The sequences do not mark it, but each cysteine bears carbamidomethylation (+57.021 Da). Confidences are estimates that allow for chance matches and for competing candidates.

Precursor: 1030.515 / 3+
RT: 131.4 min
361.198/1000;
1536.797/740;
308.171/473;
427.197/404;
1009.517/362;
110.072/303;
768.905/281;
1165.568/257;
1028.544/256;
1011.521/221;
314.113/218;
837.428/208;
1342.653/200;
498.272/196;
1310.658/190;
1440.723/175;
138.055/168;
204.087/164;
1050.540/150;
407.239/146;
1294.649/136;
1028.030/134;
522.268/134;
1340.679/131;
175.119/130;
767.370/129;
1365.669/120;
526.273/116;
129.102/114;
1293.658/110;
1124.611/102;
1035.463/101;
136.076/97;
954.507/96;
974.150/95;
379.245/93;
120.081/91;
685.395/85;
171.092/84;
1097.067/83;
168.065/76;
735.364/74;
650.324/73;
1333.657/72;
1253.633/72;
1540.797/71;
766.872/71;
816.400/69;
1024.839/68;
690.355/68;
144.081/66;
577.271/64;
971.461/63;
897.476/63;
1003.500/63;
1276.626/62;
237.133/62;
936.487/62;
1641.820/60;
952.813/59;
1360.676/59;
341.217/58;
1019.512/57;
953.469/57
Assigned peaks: y1 +R (175.12); y2 +W (361.20); y4 +TD (577.27); y5 +L (690.36); y6 +F (837.43); y7 +V (936.49); y8 +N (1050.54); y9 +D (1165.57); y10 +K (1293.66); y11 +F (1440.72); y17++ (1028.03); b3 +LGH (308.17); b4 +V (407.24); b5 +D (522.27); b6 +Q (650.32); b9 +M[Oxidation]TH (1035.46); y10-NH3 (1276.63); y17-NH3++ (1019.51); b14-H2O++ (766.87); b14-NH3++ (767.37); b15-H2O++ (816.40); a4 (379.25); prec-NH3+++ (1024.84); int. HV (237.13); immonium H (110.07); immonium F (120.08)
Top candidate: LGHVDQM[Oxidation]THPFGLTVFKDNVFLTDWR [0.99]
Matched intensity: 43%
Bond coverage: 15 of 25
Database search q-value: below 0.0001
Protein match: Low-density lipoprotein receptor-related protein 2 (Lrp2, A2ARV4)
Residues the ladder does not order: L1-H3, M7-H9, P10-V15, T23-D24

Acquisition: Sample origin: Mus musculus. Sample details: genotype: wild type; material: kidney; extract: integral membrane fraction (carbonate-extracted); time: adult. Enzymatic digestion was performed using trypsin.